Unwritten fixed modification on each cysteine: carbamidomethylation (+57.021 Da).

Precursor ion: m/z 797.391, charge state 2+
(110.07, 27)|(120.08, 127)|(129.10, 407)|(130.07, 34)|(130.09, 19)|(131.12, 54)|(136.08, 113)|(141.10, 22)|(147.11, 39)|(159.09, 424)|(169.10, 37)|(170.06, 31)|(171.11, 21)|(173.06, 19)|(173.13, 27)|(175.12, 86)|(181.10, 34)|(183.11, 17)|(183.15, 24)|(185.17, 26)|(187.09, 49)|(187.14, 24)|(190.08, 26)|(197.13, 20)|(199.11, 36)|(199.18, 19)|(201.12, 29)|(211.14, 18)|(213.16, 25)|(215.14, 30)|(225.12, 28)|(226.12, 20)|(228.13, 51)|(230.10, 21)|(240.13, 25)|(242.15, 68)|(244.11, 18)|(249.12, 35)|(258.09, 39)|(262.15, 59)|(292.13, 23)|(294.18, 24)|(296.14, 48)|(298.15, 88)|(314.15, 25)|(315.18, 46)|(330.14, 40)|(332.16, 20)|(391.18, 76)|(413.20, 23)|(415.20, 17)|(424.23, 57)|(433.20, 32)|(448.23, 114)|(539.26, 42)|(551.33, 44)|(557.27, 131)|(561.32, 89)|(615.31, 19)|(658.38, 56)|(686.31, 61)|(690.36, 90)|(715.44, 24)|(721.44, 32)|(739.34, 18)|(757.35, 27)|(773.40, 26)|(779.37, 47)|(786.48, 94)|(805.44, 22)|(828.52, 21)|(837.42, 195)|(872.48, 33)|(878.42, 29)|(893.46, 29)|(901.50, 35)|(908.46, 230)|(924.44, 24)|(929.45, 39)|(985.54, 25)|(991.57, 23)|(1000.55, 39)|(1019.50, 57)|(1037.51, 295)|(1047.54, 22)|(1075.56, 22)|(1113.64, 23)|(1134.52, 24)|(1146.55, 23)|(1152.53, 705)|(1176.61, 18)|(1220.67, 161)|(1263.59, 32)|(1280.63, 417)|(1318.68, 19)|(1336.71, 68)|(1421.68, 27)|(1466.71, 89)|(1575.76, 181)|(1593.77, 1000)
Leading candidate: [+27.9949]-VWKDEAFEIWSR - 80%
Fragment ions:
* 1593.77 = precursor+
* 1152.53 = y(9)+
* 159.09 = imm(W)
* 1280.63 = y(10)+
* 1037.51 = y(8)+
* 908.46 = y(7)+
* 837.42 = y(6)+
* 557.27 = b(4)+
* 120.08 = imm(F)
* 448.23 = y(3)+
* 690.36 = y(5)+
* 1466.71 = y(11)+
* 561.32 = y(4)+
* 175.12 = y(1)+
* 686.31 = b(5)+
* 262.15 = y(2)+
* 424.23 = b(3)-H2O+
* 1019.50 = y(8)-H2O+
* 296.14 = b(2)-H2O+
* 315.18 = WK internal
* 539.26 = b(4)-H2O+
* 1263.59 = y(10)-NH3+
* 757.35 = b(6)+
* 314.15 = b(2)+
* 1134.52 = y(9)-H2O+
* 1146.55 = b(9)+
* 739.34 = b(6)-H2O+

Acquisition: This one is from Arabidopsis thaliana. Roots labeled with 150 µM biotin for 1 h; streptavidin bead enrichment of biotinylated proteins, SDS-PAGE in-gel trypsin digest, C18 StageTip cleanup; nanoLC-MS/MS on Q Exactive HF, DDA top10 HCD. Recorded for this sample: strain: Col-0; material: root; treatment: biotin 150 µM, 1 h; extract: streptavidin pull-down of biotinylated proteins. The protease used was trypsin. Note that the instrument was Q Exactive HF. Fragments with a clear isotope pattern were recalculated as singly charged ions.